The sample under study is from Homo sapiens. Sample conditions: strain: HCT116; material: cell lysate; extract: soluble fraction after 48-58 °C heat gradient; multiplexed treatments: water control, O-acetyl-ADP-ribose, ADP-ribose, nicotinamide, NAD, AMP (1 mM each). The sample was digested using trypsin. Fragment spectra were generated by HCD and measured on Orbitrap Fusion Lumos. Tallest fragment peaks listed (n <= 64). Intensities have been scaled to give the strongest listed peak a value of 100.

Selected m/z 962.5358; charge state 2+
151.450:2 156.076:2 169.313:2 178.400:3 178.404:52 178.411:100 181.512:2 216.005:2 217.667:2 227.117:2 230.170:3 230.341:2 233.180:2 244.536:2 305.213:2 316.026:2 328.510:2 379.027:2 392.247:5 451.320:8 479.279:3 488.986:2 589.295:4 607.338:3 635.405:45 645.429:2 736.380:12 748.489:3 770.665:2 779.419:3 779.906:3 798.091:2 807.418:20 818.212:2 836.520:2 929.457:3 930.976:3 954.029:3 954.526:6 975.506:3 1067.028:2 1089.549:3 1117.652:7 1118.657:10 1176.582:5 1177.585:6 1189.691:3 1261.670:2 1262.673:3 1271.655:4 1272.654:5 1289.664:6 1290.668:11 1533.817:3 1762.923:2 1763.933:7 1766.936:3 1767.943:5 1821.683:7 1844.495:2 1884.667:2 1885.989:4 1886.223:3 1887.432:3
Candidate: [+304.2071]-SSGAEAPANSLPSK[+304.2071]
Conf.: secure
Modifications: a TMTpro tag on the N-terminus and a TMTpro tag on K14 | Molecular formula: C70[13C]14H140N18[15N]4O28 | Matched intensity: 35% | Backbone bonds with an ion: 10 of 13 | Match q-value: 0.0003 | Neutral mass: 1923.057 Da | Residues whose order the peaks leave open: G3-A4, P7-A8, P12-S13
Fragment annotation:
whole tag 305.213
b1+ 392.247
y1+ 451.320
b2+ 479.279
b4+ 607.338
y3+ 635.405
b5+ 736.380
y4+ 748.489
a6+ 779.419
b6+ 807.418
precursor-NH3++ 954.029
b8+ 975.506
b9+ 1089.549
y8+ 1117.652
b10+ 1176.582
b10+ 13C 1177.585
a11+ 1261.670
a11+ 13C 1262.673
b11-H2O+ 1271.655
b11-H2O+ 13C 1272.654
b11+ 1289.664